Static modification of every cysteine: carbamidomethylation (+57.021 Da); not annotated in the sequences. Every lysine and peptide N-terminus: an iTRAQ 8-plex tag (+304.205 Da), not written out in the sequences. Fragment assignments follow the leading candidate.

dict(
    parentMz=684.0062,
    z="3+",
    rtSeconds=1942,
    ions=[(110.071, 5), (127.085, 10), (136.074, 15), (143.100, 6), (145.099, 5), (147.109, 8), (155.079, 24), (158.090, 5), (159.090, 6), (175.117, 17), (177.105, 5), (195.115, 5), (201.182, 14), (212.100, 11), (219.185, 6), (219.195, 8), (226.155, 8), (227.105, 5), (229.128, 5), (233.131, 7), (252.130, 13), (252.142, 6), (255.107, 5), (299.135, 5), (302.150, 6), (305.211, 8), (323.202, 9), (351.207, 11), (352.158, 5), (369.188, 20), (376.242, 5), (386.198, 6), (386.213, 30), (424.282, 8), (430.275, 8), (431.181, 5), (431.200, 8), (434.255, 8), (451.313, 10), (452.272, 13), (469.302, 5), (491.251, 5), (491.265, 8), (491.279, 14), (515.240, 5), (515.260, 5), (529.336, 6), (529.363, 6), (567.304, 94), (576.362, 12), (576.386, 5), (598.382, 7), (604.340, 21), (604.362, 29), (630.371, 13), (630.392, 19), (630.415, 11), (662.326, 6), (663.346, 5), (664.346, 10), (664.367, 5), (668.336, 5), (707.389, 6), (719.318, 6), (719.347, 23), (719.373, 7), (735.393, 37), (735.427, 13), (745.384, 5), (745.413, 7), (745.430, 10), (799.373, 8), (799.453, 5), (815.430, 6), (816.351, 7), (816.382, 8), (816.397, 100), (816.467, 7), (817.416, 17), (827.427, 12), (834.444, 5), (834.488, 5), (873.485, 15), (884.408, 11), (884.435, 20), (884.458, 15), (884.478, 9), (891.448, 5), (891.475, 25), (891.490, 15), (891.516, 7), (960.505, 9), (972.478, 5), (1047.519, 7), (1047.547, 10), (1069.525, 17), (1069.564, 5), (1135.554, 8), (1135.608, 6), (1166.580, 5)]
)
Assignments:
y1+ +R 175.117
y3+ +PN 386.213
y4+ +E 515.260
y5+ +F 662.326
y6+ +G 719.347
y7+ +P 816.397
y9+ +GV 972.478
y10+ +P 1069.525
y11+ +P 1166.580
b1+ +F 452.272
b2+ +D 567.304
b3+ +P 664.367
b4+ +Y 827.427
b5+ +G 884.435
b8+ +PPG 1135.554
y1-NH3+ 158.090
y3-NH3+ 369.188
y7-NH3+ 799.373
a1+ 424.282
int. GPP 252.130
int. PGF 302.150
immonium Y 136.074
whole tag 305.211
Peptide call: FDPYGPPGVPGFEPNR
Posterior probability: 99%
Formula: C89[13C]7H136N23[15N]O26
Calculated monoisotopic mass: 2049.0263 Da
Precursor error: -14.4 ppm
Bond coverage: 14 of 15
Protein match: PI31 proteasome regulator N-terminal domain-containing protein (Ahy_A05g025151, A0A445D833)
Protein's organism: Arachis hypogaea
Precursor neutral mass: 2048.997 Da

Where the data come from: Species sampled: Arachis hypogaea. Sample conditions: run type: fraction series; material: shell; extract: high-pH reversed-phase peptide fraction; itraq channels: mixed treatment conditions. Digestion: trypsin. Instrument used: TripleTOF 5600.